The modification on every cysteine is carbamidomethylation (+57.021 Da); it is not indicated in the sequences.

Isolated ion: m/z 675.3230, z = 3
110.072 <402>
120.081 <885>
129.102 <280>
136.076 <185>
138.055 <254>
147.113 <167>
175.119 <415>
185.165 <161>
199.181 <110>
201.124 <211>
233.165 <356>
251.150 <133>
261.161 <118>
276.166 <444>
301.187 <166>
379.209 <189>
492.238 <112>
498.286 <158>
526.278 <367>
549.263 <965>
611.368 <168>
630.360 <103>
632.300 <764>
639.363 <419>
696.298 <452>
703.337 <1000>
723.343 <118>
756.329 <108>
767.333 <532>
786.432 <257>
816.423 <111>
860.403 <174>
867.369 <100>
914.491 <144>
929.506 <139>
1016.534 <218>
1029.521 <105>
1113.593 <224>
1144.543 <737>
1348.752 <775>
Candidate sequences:
1. FLQHIFQDDIAM[Oxidation]GSETR - near certain
Mods: oxidation on M12; Calculated mass: 2022.9469 Da; Explained intensity: 73%; Bonds covered: 13 of 16; Precursor neutral mass: 2022.947 Da; Order not shown by the fragments: F1-L2, Q3-H4, S14-E15
Annotation: y7-CH4SO = 703.337, y5 = 549.263, immonium F = 120.081, y6-CH4SO = 632.300, b9 = 1144.543, y7 = 767.333, y6 = 696.298, y2 = 276.166, b5 = 639.363, y1 = 175.119, immonium H = 110.072, b4 = 526.278, a2 = 233.165, b6 = 786.432, int LQH = 379.209, a5 = 611.368, a4 = 498.286, b7 = 914.491, int HI = 251.150, b2 = 261.161, y4 = 492.238, y8-CH4SO = 816.423, b8 = 1029.521

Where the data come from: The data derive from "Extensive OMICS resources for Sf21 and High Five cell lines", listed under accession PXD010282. Species in the dataset: Spodoptera frugiperda and Trichoplusia ni. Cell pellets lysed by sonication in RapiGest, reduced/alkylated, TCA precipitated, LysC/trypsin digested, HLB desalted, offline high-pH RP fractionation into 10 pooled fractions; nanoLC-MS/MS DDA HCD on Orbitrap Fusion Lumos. Recorded for this sample: strain: Sf21; material: cells; extract: tryptic peptides, high pH reversed-phase prefractionated; method: MaxQuant Andromeda peak list, HCD FTMS. Proteolytic enzyme: trypsin. Processing: isotope clusters collapsed and converted to charge 1; other peaks left as measured.